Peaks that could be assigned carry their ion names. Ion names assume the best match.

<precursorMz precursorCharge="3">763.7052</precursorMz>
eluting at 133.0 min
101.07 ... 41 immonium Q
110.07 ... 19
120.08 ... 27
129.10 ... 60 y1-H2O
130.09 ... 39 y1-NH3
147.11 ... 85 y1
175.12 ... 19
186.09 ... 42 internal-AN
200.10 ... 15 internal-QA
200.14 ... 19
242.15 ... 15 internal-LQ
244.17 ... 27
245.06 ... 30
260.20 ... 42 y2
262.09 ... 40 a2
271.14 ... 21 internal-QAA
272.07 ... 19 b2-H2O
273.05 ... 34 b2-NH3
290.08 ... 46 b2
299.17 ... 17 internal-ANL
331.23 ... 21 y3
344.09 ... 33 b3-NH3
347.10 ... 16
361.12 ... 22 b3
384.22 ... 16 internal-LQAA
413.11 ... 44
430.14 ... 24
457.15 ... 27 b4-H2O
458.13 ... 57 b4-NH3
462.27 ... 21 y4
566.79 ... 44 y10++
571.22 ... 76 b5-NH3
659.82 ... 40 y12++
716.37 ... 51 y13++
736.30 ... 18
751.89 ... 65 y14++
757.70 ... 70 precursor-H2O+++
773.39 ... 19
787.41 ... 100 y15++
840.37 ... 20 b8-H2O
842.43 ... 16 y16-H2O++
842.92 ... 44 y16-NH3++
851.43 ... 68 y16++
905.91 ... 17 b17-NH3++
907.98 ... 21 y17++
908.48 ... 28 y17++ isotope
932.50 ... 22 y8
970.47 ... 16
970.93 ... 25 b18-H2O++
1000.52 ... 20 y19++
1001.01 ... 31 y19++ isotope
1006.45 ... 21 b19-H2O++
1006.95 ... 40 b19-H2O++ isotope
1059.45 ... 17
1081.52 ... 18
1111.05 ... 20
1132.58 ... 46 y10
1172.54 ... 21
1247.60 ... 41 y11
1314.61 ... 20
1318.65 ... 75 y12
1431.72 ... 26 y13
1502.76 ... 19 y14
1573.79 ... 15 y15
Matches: {"Q[Deamidated]C[Carbamidomethyl]ANLQAAIADAEQRGEMALK": 0.99}
PTMs: deamidation on Q1 and carbamidomethylation on C2
Chemical formula: C93H157N29O34S2
Measured neutral mass: 2288.094 Da

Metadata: The biological source of the sample is Homo sapiens. Conditions of this sample: material: stimulated saliva; extract: LysC and trypsin digest; method: nano-LC C18 reversed phase, Q Exactive HF, top12 DDA HCD. The proteins were cleaved with trypsin. Fragmentation mode: HCD.